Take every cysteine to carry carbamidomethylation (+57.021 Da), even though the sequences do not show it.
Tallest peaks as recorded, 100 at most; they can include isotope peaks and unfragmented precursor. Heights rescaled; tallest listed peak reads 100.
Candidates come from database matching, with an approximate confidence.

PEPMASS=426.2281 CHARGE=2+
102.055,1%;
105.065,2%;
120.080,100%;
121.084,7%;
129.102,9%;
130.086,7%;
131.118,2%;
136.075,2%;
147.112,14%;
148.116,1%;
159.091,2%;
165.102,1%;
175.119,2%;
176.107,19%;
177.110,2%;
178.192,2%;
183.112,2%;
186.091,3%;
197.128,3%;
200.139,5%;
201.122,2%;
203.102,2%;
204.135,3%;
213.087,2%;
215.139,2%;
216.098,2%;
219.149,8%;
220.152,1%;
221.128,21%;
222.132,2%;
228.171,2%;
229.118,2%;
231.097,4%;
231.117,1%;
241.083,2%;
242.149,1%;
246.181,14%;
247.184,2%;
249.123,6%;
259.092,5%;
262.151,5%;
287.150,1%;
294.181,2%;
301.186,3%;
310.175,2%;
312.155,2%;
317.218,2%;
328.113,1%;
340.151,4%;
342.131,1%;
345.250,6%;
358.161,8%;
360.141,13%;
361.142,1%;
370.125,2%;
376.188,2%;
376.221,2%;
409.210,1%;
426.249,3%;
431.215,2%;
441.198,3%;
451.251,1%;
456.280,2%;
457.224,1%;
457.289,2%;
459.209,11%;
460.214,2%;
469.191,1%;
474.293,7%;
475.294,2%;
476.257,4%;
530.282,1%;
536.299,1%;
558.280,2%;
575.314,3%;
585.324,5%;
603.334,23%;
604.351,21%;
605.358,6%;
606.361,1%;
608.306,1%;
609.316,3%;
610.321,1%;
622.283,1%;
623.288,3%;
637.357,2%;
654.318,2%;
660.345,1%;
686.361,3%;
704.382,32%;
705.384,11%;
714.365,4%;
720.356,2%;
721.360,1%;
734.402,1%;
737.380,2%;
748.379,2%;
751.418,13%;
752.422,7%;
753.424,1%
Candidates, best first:
* FTEEVVK (confidence 0.99)
Modified residues: none
Monoisotopic mass: 850.4436 Da
Precursor error: -2.3 ppm
Explained intensity: 63%
Bond coverage: 6 of 6
Source protein: 4-trimethylaminobutyraldehyde dehydrogenase (ALDH9A1, P49189)
Taxon: Homo sapiens
Peak labels:
imm. F: 120.08
y(6): 704.38
y(5): 603.33
a(2): 221.13
y(2): 246.18
y(1): 147.11
TEE internal: 360.14
TEEV internal: 459.21
y(6)+i: 705.38
y(1)-H2O: 129.10
EEV internal: 358.16
y(1)-NH3: 130.09
imm. F+i: 121.08
y(4): 474.29
y(3): 345.25
b(2): 249.12
EE internal: 259.09
y(5)-H2O: 585.32
TE internal: 231.10
EEV-H2O internal: 340.15
EE-H2O internal: 241.08
TEEV internal+i: 460.21
y(2)-H2O: 228.17
y(2)+i: 247.18
a(2)+i: 222.13
y(4)-H2O: 456.28
EV-CO internal: 201.12
y(4)+i: 475.29
TE-CO internal: 203.10
EV internal: 229.12
TE-H2O internal: 213.09
TEE-H2O internal: 342.13
TEE internal+i: 361.14
y(1)+i: 148.12
imm. E: 102.06

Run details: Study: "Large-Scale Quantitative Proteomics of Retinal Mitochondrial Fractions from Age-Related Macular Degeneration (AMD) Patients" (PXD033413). The sample is from Homo sapiens. Recorded for this sample: material: retinal pigment epithelium, organelle-enriched fraction; clinical group: early AMD (Minnesota Grading System stage 2). Protein digestion was performed with trypsin. Data acquired on Orbitrap Fusion Lumos.